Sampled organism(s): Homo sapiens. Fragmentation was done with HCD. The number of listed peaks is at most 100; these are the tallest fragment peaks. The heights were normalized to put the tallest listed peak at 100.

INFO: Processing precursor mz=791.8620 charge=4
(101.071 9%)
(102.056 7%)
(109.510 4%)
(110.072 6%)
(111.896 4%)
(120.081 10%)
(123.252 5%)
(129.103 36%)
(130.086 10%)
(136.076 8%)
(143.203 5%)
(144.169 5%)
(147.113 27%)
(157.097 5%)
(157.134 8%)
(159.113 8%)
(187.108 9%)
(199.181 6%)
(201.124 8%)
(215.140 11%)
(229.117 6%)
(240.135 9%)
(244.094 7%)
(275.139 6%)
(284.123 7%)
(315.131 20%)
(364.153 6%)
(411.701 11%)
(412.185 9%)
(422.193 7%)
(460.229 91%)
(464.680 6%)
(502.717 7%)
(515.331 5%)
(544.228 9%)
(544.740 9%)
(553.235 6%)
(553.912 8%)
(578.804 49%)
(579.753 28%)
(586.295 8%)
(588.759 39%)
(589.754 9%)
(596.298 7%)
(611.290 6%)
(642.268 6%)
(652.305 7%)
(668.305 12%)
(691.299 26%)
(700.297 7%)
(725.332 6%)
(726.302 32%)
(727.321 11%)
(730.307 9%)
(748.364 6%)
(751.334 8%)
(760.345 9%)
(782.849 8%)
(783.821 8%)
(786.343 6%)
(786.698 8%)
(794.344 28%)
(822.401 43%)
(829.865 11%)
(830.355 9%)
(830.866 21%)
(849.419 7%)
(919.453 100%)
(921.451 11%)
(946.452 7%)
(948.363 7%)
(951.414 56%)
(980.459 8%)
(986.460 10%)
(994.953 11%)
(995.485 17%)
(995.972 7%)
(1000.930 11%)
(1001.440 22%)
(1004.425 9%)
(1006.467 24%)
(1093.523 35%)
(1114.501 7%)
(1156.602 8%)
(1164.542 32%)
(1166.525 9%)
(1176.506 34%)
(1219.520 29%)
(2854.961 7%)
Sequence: FHHGPDPTDTAPGEQAQDVASSPPESSFQK
Probability: 99%
Lower-ranked matches: none found
Modifications: none
Chemical formula: C136H198N38O50
Calculated monoisotopic mass: 3163.4119 Da
Mass error: +2.2 ppm
Backbone bonds with an ion: 18 of 29
Species: Homo sapiens
Observed mass: 3163.419 Da
Order taken from the database: F1-H3, G4-D6, P7-D9, G13-E14, Q17-D18, S26-Q29
Identified fragments: 101.071: Imm-Q, 102.056: Imm-E, 110.072: Imm-H, 120.081: Imm-F, 129.103: y1-H2O, 130.086: y1-NH3, 147.113: y1, 244.094: internal QD, 284.123: internal PGE, 315.131: internal GEQ, 411.701: y7(2+), 412.185: internal PGEQ, 422.193: b3, 460.229: y8(2+), 502.717: b9(2+), 544.228: b10-H2O(2+), 553.235: b10(2+), 579.753: b11-H2O(2+), 588.759: b11(2+), 596.298: y5, 691.299: b6, 725.332: y6, 730.307: b14(2+), 794.344: b15(2+), 822.401: y7, 829.865: b16(2+), 919.453: y8, 946.452: y18(2+), 951.414: b18(2+), 986.460: y19-NH3(2+), 994.953: y19(2+), 1000.930: b19(2+), 1001.440: b19(2+) iso1, 1004.425: b9, 1006.467: y9, 1093.523: y10, 1114.501: b22-H2O(2+), 1164.542: y11, 1176.506: b11